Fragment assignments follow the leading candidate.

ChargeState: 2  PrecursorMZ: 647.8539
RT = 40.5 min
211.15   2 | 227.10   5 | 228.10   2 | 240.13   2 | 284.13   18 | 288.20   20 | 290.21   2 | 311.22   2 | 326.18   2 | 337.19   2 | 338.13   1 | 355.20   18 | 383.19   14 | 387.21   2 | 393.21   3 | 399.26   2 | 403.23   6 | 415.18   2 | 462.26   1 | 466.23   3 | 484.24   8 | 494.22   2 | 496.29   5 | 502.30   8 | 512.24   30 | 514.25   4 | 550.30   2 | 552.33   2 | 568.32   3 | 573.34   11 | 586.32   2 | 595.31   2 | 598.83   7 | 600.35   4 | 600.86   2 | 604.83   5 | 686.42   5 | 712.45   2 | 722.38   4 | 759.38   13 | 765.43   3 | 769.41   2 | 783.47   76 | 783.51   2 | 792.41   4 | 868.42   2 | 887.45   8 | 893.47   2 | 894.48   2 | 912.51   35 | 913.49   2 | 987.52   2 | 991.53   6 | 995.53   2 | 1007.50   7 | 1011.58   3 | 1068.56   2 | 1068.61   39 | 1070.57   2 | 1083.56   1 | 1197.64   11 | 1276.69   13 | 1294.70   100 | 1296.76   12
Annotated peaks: y(2) +LR at 288.20; y(3) +D at 403.23; y(4) +V at 502.30; y(5) +A at 573.34; y(6) +L at 686.42; y(7) +P at 783.47; y(8) +E at 912.51; y(9) +V at 1011.58; y(10) +G at 1068.61; y(11) +E at 1197.64; b(2) +PE at 227.10; b(3) +G at 284.13; b(4) +V at 383.19; b(5) +E at 512.24; b(7) +PL at 722.38; b(10) +AVD at 1007.50; b(5)-H2O at 494.22; a(4) at 355.20; a(5) at 484.24; parent at 1294.70; EGVE internal at 415.18
Assignment: PEGVEPLAVDLR (99%)
Modifications: none
Molecular formula: C57H95N15O19
Monoisotopic mass: 1293.6929 Da
Precursor error: +0.3 ppm
Matched intensity: 75%
Cleavages seen: 10 of 11
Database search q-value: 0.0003
From protein: Tetratricopeptide repeat family protein (CCNA_01479, A0A0H3C7F9)
Protein's organism: Caulobacter vibrioides
Observed mass: 1293.693 Da

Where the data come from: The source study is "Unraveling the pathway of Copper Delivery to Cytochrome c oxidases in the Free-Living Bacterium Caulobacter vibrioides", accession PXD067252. Taxon: Caulobacter vibrioides NA1000. Sample conditions: strain: NA1000; material: whole cells. The protein sample was treated with trypsin for digestion. Which instrument? timsTOF Pro.